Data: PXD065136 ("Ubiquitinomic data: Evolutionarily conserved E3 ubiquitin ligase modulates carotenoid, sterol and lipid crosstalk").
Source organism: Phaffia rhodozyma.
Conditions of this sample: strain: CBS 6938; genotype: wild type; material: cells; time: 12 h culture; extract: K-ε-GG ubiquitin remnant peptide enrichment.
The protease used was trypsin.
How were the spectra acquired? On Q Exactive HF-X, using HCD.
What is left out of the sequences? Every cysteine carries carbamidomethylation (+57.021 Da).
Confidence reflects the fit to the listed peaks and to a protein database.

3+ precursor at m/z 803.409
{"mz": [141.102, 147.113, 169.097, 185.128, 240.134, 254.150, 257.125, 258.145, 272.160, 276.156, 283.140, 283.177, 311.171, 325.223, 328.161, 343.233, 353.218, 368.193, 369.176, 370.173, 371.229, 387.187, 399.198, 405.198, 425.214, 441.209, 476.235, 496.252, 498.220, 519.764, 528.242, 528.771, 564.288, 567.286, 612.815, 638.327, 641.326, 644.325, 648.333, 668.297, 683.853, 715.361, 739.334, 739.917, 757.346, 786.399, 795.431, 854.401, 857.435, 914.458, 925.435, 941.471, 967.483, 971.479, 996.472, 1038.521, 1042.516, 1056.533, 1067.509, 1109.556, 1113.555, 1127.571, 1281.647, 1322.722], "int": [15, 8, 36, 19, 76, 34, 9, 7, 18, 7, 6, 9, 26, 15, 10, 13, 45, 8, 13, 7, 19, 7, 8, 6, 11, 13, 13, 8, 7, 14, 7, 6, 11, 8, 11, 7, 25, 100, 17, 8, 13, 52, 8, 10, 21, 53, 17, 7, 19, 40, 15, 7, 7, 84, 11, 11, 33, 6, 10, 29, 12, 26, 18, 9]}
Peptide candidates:
#1 LASVPSGGAASSAAPAAAGGAAAPAAEEK (0.99)
Mods: none
Matched intensity: 77%
Bonds covered: 17 of 28
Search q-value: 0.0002
Protein: 60s acidic ribosomal protein p2 (A0A0F7SIB2)
Observed mass: 2407.205 Da
Annotation:
y(6)+	644.325
y(11)+	971.479
internal AAP	240.134
y(8)+	786.399
y(7)+	715.361
b(4)-H2O+	353.218
y(10)+	914.458
internal AP	169.097
b(3)-H2O+	254.150
y(12)+	1042.516
b(14)-H2O+	1109.556
internal AAPA	311.171
b(14)+	1127.571
y(15)++	641.326
b(4)+	371.229
b(2)+	185.128
y(9)+	857.435
y(15)+	1281.647
b(3)+	272.160
internal AP-CO	141.102
a(4)+	343.233
internal PSGGAA	441.209
y(4)+	476.235
internal PAAE	369.176
y(13)+	1113.555
internal PAAAGG	425.214
b(13)-H2O+	1038.521
internal GGAA	257.125
y(1)+	147.113
internal PAAAG	368.193
y(3)-H2O+	387.187
y(2)-H2O+	258.145
y(2)+	276.156
internal PSGGA	370.173
internal PAAEE	498.220
b(12)-H2O+	967.483
y(3)+	405.198
b(13)+	1056.533